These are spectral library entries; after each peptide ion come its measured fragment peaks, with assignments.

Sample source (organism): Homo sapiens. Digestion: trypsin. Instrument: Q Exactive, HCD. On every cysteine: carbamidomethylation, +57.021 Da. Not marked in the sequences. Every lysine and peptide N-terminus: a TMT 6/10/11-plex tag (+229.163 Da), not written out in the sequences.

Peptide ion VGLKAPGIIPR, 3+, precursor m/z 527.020
(120.0809, 320) | (132.0806, 109)
(136.0756, 105) | (140.0816, 91)
(159.0917, 367) | (175.1187, 308) <y1>
(186.1527, 91) | (230.1700, 814) <whole tag>
(248.1807, 270) | (254.1605, 93) <y2-18>
(255.1448, 239) <y2-17> | (272.1711, 232) <y2>
(301.2433, 156) <a1> | (315.2184, 564)
(329.2381, 208) <b1> | (365.2388, 95)
(376.2756, 340) | (386.2593, 82) <b2>
(428.8039, 197) <b4^2+> | (432.2654, 129)
(464.3234, 232) <b5^2+> | (468.7592, 259)
(491.3034, 91) | (499.3438, 105) <b3>
(541.3598, 607) <b7^2+> | (583.9050, 360)
(597.9031, 342) <b8^2+> | (600.3907, 85)
(602.3351, 81) | (604.3852, 93)
(625.9108, 179) <y10^2+> | (628.3882, 223)
(652.4147, 235) <y6> | (654.4438, 91) <b9^2+>
(686.3907, 75) | (712.4681, 999)
(723.4513, 101) <y7> | (772.5250, 94)
(1095.6946, 156) | (1268.8121, 390)
Match probability: 0.99

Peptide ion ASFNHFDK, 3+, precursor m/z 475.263
(120.0809, 392) <F immonium> | (136.0755, 71)
(175.1188, 68) | (175.1561, 28)
(176.1595, 29) | (188.1593, 62)
(190.0608, 60) | (207.0874, 26)
(218.0561, 61) | (230.1700, 822) <whole tag>
(248.1806, 240) | (257.1390, 54) <int HF-28>
(273.2119, 114) <a1> | (285.1341, 57) <int HF>
(301.2075, 264) <b1> | (313.2431, 30)
(360.2441, 108) <a2> | (365.2391, 29)
(370.2283, 26) <b2-18> | (371.1975, 370)
(376.2755, 797) <y1> | (379.7096, 49) <y4-17^2+>
(385.1940, 102) <b5-17^2+> | (388.2209, 26) <y4^2+>
(388.2395, 367) <b2> | (393.7076, 69) <b5^2+>
(419.2078, 27) | (428.2132, 45)
(430.2845, 27) | (491.3029, 723) <y2>
(507.3130, 182) <a3> | (517.2932, 26) <b3-18>
(535.3077, 399) <b3> | (552.3326, 134)
(604.3300, 91) | (621.3561, 298) <a4>
(635.8851, 50) | (638.3708, 506) <y3>
(649.3508, 999) <b4> | (769.3818, 123) <b5-17>
Match probability: 0.99

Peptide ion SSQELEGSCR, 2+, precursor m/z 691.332
(138.0547, 319) | (158.0924, 153) <y1-17>
(168.0651, 106) | (175.1186, 399) <y1>
(186.1528, 78) | (230.1698, 999) <whole tag>
(289.2075, 82) <a1> | (309.0429, 79)
(317.2011, 154) <b1> | (318.1231, 328) <y2-17>
(335.2934, 85) | (365.4946, 77)
(376.2756, 333) | (462.1748, 94) <y4-17>
(479.2029, 617) <y4> | (532.2919, 151) <b3>
(536.7176, 74) | (631.3162, 89)
(633.3376, 97) <a4> | (643.3248, 94) <b4-18>
(645.8259, 109) | (659.3770, 698)
(661.3368, 865) <b4> | (721.3320, 152) <y6>
(774.4197, 364) <b5> | (833.7352, 97)
(903.4615, 154) <b6> | (945.6027, 103)
(960.4794, 126) <b7> | (1065.4604, 125) <y9>
(1094.7733, 95) | (1126.8768, 112)
(1152.5011, 92) | (1161.6199, 176)
(1163.6328, 119) | (1192.6925, 114)
(1223.5289, 264) | (1224.5326, 447)
(1226.5413, 441) | (1227.5406, 502)
Match probability: 0.99

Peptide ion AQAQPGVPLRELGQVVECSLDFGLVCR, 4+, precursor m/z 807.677
(120.0812, 79) <F immonium> | (133.0432, 72) <C(cam) immonium>
(155.0818, 99) <int PG> | (175.1192, 145) <y1>
(226.1552, 83) | (230.1705, 99) <whole tag>
(301.2078, 111) <b1> | (318.1237, 176) <y2-17>
(320.1246, 66) <int DFG> | (335.1501, 225) <y2>
(429.2667, 245) <b2> | (434.2185, 189) <y3>
(500.3038, 217) <b3> | (517.3309, 79)
(547.3027, 118) <y4> | (600.3681, 91) <a4>
(604.3248, 423) <y5> | (628.3628, 639) <b4>
(745.4382, 61) <b12^2+> | (751.3934, 626) <y6>
(773.9489, 92) <b13^2+> | (774.4519, 102) <b13^2+ isotope>
(782.4379, 204) <b6> | (794.4534, 147)
(823.9818, 230) | (837.9794, 999) <b14^2+>
(853.5101, 62) <a7> | (865.5243, 66)
(866.4205, 449) <y7> | (873.5168, 215)
(881.5063, 197) <b7> | (887.5135, 504) <b15^2+>
(937.0483, 200) <b16^2+> | (979.5024, 126) <y8>
(1001.5690, 170) <b17^2+> | (1047.5977, 70)
(1066.5364, 179) <y9> | (1121.6333, 66)
(1226.5667, 142) <y10> | (1355.6089, 134) <y11>
Match probability: 0.99

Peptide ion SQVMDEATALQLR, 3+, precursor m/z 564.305
(145.0973, 73) <int AT-28> | (155.0814, 70) <int AT-18>
(158.0924, 88) <y1-17> | (173.0920, 97) <int AT>
(175.1189, 224) <y1> | (185.0555, 54)
(217.0823, 61) <int DE-28> | (230.1699, 164) <whole tag>
(242.1495, 91) <int LQ> | (245.0767, 203) <int DE>
(247.0745, 117) <int MD> | (271.1762, 79) <y2-17>
(287.1911, 96) | (288.2026, 116) <y2>
(317.2024, 171) <b1> | (334.2284, 77)
(372.2803, 97) | (382.2086, 61)
(399.2342, 64) <y3-17> | (400.2759, 144)
(416.2615, 177) <y3> | (427.2507, 54) <b2-18>
(445.2606, 952) <b2> | (516.3341, 308) <a3>
(519.3484, 58) | (529.3456, 441) <y4>
(544.3291, 999) <b3> | (547.3449, 90)
(600.3827, 392) <y5> | (675.3696, 239) <b4>
(701.4305, 489) <y6> | (754.4576, 81) <y7-18>
(772.4667, 224) <y7> | (790.3966, 569) <b5>
(883.4978, 79) <y8-18> | (891.4473, 57) <a6>
(901.5081, 86) <y8> | (919.4386, 232) <b6>
(998.5256, 52) <y9-18> | (1016.5386, 98) <y9>
Match probability: 0.99